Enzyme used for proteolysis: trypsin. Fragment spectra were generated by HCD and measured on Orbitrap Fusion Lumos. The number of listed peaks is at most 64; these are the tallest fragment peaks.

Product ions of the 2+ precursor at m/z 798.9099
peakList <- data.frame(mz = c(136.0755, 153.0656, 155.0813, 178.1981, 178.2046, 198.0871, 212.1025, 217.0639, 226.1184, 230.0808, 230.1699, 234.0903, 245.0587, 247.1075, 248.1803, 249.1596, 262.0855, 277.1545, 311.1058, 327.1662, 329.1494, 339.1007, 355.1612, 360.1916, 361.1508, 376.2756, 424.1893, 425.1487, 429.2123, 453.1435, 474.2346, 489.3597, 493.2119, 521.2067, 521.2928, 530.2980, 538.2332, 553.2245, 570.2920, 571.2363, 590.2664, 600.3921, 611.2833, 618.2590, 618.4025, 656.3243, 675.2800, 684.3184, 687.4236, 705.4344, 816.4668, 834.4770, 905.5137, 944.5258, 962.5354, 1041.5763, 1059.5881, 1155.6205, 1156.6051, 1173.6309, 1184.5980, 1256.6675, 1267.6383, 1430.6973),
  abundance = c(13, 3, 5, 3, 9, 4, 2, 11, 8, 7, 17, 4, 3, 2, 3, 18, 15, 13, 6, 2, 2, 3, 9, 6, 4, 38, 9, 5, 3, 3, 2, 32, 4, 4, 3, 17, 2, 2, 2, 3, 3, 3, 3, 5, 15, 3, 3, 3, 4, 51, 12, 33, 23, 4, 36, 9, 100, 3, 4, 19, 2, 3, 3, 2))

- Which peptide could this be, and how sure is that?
  LYM(+15.99)NPGAESELK(+229.16)
Match confidence: confident

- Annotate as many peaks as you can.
  1059.5881 y8 | 705.4344 y4 | 376.2756 y1 | 962.5354 y7 | 834.4770 y5 | 489.3597 y2 | 905.5137 y6 | 1173.6309 y9 | 249.1596 a2 | 230.1699 cleaved tag | 530.2980 y8++ | 618.4025 y3 | 262.0855 internal M(+15.99)N | 277.1545 b2 | 136.0755 Imm-Y | 816.4668 y5-H2O | 424.1893 b3 | 355.1612 internal PGAE | 1041.5763 y8-H2O | 226.1184 internal PGA | 360.1916 b3-CH4SO | 311.1058 internal YM(+15.99) | 425.1487 internal YM(+15.99)N | 155.0813 internal PG | 618.2590 b5-NH3 | 944.5258 y7-H2O | 234.0903 internal M(+15.99)N-CO | 521.2067 b4-NH3 | 687.4236 y4-H2O | 1156.6051 y9-NH3 | 1155.6205 y9-H2O | 600.3921 y3-H2O | 521.2928 y8-H2O++ | 1256.6675 y10-CH4SO | 571.2363 internal PGAESE | 675.2800 b6-NH3 | 212.1025 internal NP | 538.2332 b4 | 474.2346 b4-CH4SO

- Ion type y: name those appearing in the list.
  y1, y2, y3, y4, y5, y6, y7, y8 and y9.

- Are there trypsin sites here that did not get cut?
  There are none.